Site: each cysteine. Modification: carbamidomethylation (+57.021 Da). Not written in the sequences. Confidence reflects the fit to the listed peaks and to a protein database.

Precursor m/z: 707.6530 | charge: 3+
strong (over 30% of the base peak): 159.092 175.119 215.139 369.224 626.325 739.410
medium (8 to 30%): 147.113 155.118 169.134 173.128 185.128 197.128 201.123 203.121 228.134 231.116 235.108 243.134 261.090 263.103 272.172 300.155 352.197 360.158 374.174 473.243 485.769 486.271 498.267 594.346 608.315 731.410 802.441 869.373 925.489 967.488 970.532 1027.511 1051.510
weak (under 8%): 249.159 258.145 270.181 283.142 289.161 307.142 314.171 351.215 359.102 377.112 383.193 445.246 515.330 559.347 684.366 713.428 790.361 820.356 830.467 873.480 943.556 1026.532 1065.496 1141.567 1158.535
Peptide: VMELMDTCDTWIQEPPR (99%)
Formula: C90H141N23O30S3
Theoretical neutral mass: 2119.9377 Da
Share of listed intensity explained: 63%
Bond coverage: 13 of 16
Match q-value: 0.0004
Neutral mass: 2119.937 Da
Stretches of unproven order: V1-M2, M5-T7
Fragment assignments:
  175.12 y1+ +R
  272.17 y2+ +P
  369.22 y3+ +P
  498.27 y4+ +E
  626.33 y5+ +Q
  739.41 y6+ +I
  925.49 y7+ +W
  1026.53 y8+ +T
  1141.57 y9+ +D
  231.12 b2+ +VM
  360.16 b3+ +E
  473.24 b4+ +L
  820.36 b7+ +MDT
  351.22 y3-H2O+
  352.20 y3-NH3+
  608.32 y5-H2O+
  203.12 a2+
  445.25 a4+
  215.14 internal-EL-CO
  243.13 internal-EL
  261.09 internal-ME
  359.10 internal-DTC-H2O
  374.17 internal-MEL
  377.11 internal-DTC
  159.09 immonium W

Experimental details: Digestion: trypsin. The mass spectrometer was Q Exactive HF.